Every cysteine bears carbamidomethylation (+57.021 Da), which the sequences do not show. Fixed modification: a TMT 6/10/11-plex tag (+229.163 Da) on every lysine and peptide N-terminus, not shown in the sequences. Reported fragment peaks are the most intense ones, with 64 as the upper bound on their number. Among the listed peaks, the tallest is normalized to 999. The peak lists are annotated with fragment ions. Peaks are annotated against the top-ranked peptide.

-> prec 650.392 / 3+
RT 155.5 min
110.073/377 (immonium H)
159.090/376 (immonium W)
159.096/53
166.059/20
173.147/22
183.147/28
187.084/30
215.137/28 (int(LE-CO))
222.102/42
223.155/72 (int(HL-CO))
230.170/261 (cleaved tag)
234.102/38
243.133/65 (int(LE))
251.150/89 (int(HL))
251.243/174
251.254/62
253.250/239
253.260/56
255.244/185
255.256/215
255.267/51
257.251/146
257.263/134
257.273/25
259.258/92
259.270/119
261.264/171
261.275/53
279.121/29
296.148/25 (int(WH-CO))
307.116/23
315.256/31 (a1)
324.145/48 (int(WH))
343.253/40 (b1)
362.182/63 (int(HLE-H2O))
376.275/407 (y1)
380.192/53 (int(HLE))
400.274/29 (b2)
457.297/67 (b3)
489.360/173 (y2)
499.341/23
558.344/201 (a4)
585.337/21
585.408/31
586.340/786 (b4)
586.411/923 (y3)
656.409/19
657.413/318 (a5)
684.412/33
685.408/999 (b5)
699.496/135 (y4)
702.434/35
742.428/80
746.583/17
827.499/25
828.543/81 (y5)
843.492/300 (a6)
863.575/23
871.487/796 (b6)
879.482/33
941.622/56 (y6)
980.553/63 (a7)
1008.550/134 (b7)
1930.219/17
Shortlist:
- LGGEVWHLEIPLK (99%)
Modifications: only the fixed ones; Formula: C87[13C]8H151N19[15N]2O22; Theoretical neutral mass: 1948.1552 Da; Share of listed intensity explained: 75%; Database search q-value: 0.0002; Order not fixed by the main ion series: none

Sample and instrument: Source organism: Mytilus galloprovincialis. Conditions of this sample: material: oocytes; multiplexed conditions: seawater control, DMSO 1.5 M, ethylene glycol 1.5 M, each cryoprotectant with flash freezing or monitored slow freezing; fraction: 7. Proteolysis: trypsin. The mass spectrometer was LTQ Orbitrap Elite.